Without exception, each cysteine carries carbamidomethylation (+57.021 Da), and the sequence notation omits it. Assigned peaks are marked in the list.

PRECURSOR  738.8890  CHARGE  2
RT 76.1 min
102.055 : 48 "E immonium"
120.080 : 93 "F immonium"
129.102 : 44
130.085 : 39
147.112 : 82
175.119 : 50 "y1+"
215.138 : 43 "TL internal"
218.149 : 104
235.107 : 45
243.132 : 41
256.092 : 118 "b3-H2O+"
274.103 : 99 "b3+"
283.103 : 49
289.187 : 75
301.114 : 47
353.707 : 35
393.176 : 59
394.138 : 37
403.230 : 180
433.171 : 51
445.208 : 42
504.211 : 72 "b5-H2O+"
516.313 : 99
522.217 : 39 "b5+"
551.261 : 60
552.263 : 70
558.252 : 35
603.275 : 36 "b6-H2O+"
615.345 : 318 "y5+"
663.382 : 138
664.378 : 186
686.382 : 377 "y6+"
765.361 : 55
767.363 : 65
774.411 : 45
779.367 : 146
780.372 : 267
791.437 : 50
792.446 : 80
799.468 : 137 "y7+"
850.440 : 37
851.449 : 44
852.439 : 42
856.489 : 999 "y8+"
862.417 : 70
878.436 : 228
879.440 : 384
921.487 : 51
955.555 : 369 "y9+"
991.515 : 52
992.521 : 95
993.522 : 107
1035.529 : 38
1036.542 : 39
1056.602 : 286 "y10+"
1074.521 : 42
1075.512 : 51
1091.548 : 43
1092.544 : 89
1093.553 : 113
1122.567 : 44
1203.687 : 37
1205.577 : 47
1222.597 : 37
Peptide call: ASDFTVGLAPETLR
Reliability: 99%
PTMs: none | Error: +1.0 ppm | Share of listed intensity explained: 44% | Cleavages seen: 8 of 13 | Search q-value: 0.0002 | Measured neutral mass: 1475.763 Da | Stretches of unproven order: A1-D3, P10-L13
Likely also present: LGEHNIDVLEGNEQFINAAK [z=3] - 147.112 = y1+ | 218.149 = y2+ | 289.187 = y3+ | 403.230 = y4+ | 516.313 = y5+ | 663.382 = y6+ | 779.367 = b7+ | 791.437 = y7+ | 878.436 = b8+ | 991.515 = b9+ | 1091.548 = y10+

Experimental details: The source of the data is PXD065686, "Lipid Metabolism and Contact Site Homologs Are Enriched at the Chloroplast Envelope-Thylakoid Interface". In terms of species, the sample is from Lathyrus oleraceus. The proteins were cleaved with trypsin. Instrument of acquisition: Orbitrap Eclipse.